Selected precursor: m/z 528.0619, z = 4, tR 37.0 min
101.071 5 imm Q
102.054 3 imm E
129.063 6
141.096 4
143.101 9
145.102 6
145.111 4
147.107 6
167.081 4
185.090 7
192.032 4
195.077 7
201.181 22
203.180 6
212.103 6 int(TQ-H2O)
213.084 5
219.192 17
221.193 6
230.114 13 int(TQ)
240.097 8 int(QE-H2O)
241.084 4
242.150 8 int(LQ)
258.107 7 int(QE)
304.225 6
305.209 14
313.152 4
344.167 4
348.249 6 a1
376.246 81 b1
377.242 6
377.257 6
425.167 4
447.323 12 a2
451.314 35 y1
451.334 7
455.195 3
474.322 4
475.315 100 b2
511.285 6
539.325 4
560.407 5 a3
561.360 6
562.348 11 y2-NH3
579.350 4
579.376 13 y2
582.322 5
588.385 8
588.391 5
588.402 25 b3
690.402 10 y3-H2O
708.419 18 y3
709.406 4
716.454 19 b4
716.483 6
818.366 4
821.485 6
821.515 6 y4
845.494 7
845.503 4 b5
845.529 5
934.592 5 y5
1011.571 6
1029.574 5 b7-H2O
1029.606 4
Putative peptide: (+304.21)-AVLQETTQLIEQK(+304.21) 99%
Matched intensity: 62%
Precursor neutral mass: 2108.218 Da

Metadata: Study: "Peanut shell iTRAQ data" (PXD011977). Species: Arachis hypogaea. enzyme=trypsin. MS used: TripleTOF 5600.